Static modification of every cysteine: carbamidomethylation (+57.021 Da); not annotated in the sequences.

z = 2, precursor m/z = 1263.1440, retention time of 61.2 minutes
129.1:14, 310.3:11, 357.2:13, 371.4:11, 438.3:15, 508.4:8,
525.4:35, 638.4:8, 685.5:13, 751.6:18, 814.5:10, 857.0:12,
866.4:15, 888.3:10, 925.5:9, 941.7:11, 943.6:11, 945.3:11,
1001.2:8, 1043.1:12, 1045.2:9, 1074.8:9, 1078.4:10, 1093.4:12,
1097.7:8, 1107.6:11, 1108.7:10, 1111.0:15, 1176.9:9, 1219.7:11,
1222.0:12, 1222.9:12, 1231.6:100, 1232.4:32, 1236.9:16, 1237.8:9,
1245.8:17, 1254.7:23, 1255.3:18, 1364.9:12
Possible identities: {"LKEATAAEEAM[Oxidation]KEQIDLISQYK": "near certain, 99%"}
Mods: oxidation on M11
Precursor mass error: +0.1 ppm
Matched intensity: 37%
Cleavages seen: 12 of 21
Source protein: Uncharacterized protein (TGME49_313380, A0A125YKB4)
Protein positions: 201-222
Order not fixed by the main ion series: L1-E3, A4-A7, A10-M11, Q14-D16, Y21-K22
Peaks accounted for: 310.3 = y(2) | 371.4 = b(3) | 438.3 = y(3) | 508.4 = y(4)-NH3 | 525.4 = y(4) | 638.4 = y(5) | 685.5 = b(7) | 751.6 = y(6) | 814.5 = b(8) | 925.5 = b(9)-H2O | 943.6 = b(9) | 1001.2 = b(18) 2+ | 1078.4 = y(19) 2+ | 1107.6 = y(9) | 1219.7 = y(10)-NH3 | 1236.9 = y(10) | 1237.8 = y(10) 13C | 1364.9 = y(11)

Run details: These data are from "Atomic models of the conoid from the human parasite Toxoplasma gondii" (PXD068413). Taxon: Toxoplasma gondii. Enzyme: trypsin. For these measurements the instrument was Orbitrap Eclipse. Expect fragment mass errors of up to 0.5 m/z.